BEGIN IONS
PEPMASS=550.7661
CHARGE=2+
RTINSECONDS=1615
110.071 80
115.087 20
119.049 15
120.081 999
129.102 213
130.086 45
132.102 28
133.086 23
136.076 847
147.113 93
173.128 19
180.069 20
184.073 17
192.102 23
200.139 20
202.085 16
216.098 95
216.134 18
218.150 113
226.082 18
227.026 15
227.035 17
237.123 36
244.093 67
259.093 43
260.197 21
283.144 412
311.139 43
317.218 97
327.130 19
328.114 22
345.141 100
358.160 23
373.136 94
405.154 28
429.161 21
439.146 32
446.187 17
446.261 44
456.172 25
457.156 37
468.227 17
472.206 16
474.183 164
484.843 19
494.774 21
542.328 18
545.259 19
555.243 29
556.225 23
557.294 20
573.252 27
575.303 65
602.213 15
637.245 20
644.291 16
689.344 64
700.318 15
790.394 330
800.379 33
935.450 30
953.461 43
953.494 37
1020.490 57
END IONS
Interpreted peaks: 147.113 [y(1)], 218.150 [y(2)], 317.218 [y(3)], 446.261 [y(4)], 575.303 [y(5)], 689.344 [y(6)], 790.394 [y(7)], 953.461 [y(8)], 311.139 [b(2)], 129.102 [y(1)-H2O], 130.086 [y(1)-NH3], 200.139 [y(2)-H2O], 557.294 [y(5)-H2O], 935.450 [y(8)-H2O], 468.227 [y(8)-H2O++], 283.144 [a(2)], 216.098 [TN internal], 226.082 [NE-H2O internal], 244.093 [NE internal], 259.093 [EE internal], 327.130 [TNE-H2O internal], 345.141 [TNE internal], 358.160 [EEV internal], 373.136 [NEE internal], 472.206 [NEEV internal], 474.183 [TNEE internal], 120.081 [immonium F], 136.076 [immonium Y]
Possible identities:
#1 FYTNEEVAK [0.99]
Molecular formula: C50H73N11O17
Theoretical neutral mass: 1099.5186 Da
Matched intensity: 82%

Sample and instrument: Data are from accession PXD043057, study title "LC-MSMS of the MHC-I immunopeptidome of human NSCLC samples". Sample from Homo sapiens. No protease was added before measurement. The instrument used was orbitrap.